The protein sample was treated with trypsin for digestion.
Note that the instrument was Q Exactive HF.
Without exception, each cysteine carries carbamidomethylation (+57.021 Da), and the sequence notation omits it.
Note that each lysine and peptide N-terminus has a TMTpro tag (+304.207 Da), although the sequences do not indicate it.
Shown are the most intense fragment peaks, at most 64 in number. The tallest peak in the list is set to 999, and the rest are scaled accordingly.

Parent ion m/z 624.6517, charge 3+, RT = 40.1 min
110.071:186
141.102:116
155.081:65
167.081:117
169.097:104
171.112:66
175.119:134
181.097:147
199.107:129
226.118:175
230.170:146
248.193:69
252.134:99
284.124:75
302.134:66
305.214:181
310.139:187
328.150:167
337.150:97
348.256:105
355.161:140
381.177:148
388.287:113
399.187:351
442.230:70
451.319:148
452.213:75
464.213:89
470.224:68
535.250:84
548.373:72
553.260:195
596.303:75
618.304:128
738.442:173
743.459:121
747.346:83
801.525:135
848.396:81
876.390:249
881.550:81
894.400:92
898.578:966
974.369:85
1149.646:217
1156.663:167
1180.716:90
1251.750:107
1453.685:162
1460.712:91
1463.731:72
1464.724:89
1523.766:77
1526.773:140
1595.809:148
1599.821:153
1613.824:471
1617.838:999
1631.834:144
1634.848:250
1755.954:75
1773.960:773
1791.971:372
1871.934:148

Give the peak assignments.
175.119 (y1 +R) | 801.525 (y4 +PPK) | 898.578 (y5 +P) | 1156.663 (y7 +EE) | 974.369 (b5) | 881.550 (y5-NH3) | 618.304 (b3-H3PO4) | 747.346 (b4-H3PO4) | 876.390 (b5-H3PO4) | 1871.934 (p) | 305.214 (cleaved tag)

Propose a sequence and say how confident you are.
S[Phospho]EDEEPPPKR, secure, 99%

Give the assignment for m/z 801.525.
It is y4 at m/z 801.525: the last 4 residues (PPKR), charge 1+.

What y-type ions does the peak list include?
y1, y4, y5 and y7.

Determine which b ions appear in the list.
b5.

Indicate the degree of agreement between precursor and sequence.
The calculated m/z equals 624.6514; accordingly, the error equals +0.5 ppm.